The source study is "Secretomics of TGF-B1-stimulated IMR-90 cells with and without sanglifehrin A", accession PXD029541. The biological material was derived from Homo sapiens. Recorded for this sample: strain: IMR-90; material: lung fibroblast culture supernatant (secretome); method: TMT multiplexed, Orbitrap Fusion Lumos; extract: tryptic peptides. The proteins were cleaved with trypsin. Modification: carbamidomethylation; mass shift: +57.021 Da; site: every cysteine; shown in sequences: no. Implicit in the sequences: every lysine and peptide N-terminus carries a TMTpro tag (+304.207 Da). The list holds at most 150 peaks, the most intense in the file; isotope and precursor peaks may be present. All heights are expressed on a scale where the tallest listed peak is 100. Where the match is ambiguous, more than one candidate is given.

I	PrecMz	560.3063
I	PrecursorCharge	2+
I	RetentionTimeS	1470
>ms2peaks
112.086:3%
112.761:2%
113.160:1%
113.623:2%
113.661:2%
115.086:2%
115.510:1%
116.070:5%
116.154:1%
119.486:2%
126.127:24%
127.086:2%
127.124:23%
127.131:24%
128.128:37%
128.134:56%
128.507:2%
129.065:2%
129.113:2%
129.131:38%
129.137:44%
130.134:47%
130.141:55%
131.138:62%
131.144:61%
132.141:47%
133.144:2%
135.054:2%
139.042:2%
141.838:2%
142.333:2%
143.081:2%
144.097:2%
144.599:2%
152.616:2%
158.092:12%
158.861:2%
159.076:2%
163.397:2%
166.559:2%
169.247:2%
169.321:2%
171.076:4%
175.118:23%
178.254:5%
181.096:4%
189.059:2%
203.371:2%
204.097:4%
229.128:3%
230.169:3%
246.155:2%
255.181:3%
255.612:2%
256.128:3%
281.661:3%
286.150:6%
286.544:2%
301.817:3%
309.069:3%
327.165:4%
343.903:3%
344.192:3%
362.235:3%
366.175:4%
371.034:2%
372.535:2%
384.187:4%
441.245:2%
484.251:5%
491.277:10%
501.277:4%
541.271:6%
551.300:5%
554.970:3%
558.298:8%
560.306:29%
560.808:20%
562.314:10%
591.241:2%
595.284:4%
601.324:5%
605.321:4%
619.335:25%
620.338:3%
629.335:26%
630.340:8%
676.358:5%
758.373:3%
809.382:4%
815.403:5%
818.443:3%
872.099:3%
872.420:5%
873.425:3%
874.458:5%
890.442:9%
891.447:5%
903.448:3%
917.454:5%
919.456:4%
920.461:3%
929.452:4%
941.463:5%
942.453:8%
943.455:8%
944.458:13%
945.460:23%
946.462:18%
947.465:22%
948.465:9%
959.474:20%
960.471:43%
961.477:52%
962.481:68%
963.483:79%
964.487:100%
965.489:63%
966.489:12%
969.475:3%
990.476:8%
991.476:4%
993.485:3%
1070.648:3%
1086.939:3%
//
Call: GEAGPTGAR
Estimated confidence: 99%
Elemental formula: C40[13C]7H79N13[15N]2O16 | Theoretical neutral mass: 1118.6005 Da | Mass error: -2.2 ppm | Matched intensity: 50% | Stretches of unproven order: P5-G7
Peak annotations: y1 at 175.118, y2 at 246.155, y5 at 501.277, y6 at 558.298, y7 at 629.335, y8 at 758.373, b1 at 362.235, b2 at 491.277, b3 at 562.314, b4 at 619.335, b7 at 874.458, y1-NH3 at 158.092, y2-NH3 at 229.128, y3-NH3 at 286.150, y5-NH3 at 484.251, y6-NH3 at 541.271, b4-H2O at 601.324, precursor-H2O++ at 551.300, precursor++ at 560.306, int GPT at 256.128, int AGPT at 327.165, immonium R-NH3 at 112.086, immonium R at 129.113, reporter ion at 126.127, reporter ion at 127.124, reporter ion at 127.131, reporter ion at 128.128, reporter ion at 128.134, reporter ion at 129.131, reporter ion at 129.137, reporter ion at 130.134, reporter ion at 130.141, reporter ion at 131.138, reporter ion at 131.144, reporter ion at 132.141, reporter ion at 133.144, precursor++ isotope at 560.808, b4 isotope at 620.338, y7 isotope at 630.340